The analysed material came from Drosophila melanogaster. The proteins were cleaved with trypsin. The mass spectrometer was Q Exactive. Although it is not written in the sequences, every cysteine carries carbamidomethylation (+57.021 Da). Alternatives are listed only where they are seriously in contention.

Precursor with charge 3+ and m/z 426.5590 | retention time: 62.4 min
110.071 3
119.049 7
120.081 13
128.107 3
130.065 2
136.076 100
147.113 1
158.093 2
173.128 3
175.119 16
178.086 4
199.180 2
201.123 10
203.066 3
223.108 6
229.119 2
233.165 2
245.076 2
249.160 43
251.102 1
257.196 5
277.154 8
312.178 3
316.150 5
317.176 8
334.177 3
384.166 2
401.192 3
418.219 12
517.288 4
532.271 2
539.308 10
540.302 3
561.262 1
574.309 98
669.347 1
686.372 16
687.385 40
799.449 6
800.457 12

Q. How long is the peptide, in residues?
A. 10 residues.

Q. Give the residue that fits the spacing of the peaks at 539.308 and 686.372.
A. The observed gap, 147.064, agrees with the residue mass of phenylalanine (F), 147.068.

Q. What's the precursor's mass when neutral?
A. The neutral mass is 1276.655 Da, from (m/z − 1.00728) × 3.

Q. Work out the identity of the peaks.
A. 110.071 (Imm-H) | 120.081 (Imm-F) | 136.076 (Imm-Y) | 158.093 (y1-NH3) | 175.119 (y1) | 223.108 (a2) | 251.102 (b2) | 312.178 (y2) | 316.150 (internal-SDI) | 539.308 (y4) | 669.347 (y5-NH3) | 686.372 (y5)

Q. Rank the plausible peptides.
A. YSDIIFNLHR
Match confidence: 99%
Likely interfering peptide: YLGVWGR (2+), giving 277.154 (b2) | 334.177 (b3) | 418.219 (y3) | 517.288 (y4) | 574.309 (y5)